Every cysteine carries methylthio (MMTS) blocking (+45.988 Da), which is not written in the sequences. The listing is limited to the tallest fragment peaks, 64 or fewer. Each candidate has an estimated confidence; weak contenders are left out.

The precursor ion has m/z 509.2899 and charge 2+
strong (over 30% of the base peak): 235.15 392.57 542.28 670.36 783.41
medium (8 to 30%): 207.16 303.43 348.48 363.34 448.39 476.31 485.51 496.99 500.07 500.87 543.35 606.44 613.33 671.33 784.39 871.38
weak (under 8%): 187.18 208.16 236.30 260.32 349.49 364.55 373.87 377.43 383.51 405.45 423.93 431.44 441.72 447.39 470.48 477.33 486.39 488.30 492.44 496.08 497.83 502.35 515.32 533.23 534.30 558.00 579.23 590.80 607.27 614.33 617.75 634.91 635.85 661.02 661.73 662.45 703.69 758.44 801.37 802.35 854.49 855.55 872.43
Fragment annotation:
| m/z | ion |
|---|---|
| 485.51 | y4 |
| 542.28 | y5 +G |
| 613.33 | y6 +A |
| 670.36 | y7 +G |
| 783.41 | y8 +I |
| 392.57 | y8 2+ |
| 235.15 | b2 +YA |
| 476.31 | b5 +IGA |
| 533.23 | b6 +G |
| 871.38 | b9 +PQI |
| 207.16 | a2 |
| 500.07 | precursor-H2O 2+ |
| 477.33 | b5 13C |
| 486.39 | y4 13C |
| 534.30 | b6 13C |
| 543.35 | y5 13C |
| 614.33 | y6 13C |
| 671.33 | y7 13C |
| 784.39 | y8 13C |
| 872.43 | b9 13C |
Putative peptide: YAIGAGPQIK
Chance of being right: 0.99
Elemental formula: C47H76N12O13 | Explained intensity: 73% | Bond coverage: 6 of 9 | Precursor neutral mass: 1016.565 Da | Order not fixed by the main ion series: Y1-A2, P7-I9

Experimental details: The sample comes from Bemisia tabaci. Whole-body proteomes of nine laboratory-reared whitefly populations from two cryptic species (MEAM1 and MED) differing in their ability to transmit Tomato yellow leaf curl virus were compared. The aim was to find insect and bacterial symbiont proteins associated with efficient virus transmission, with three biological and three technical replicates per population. Proteolysis: trypsin. The measurements were made on LTQ Orbitrap Velos. The fragment scans are low resolution (about ±0.5 m/z).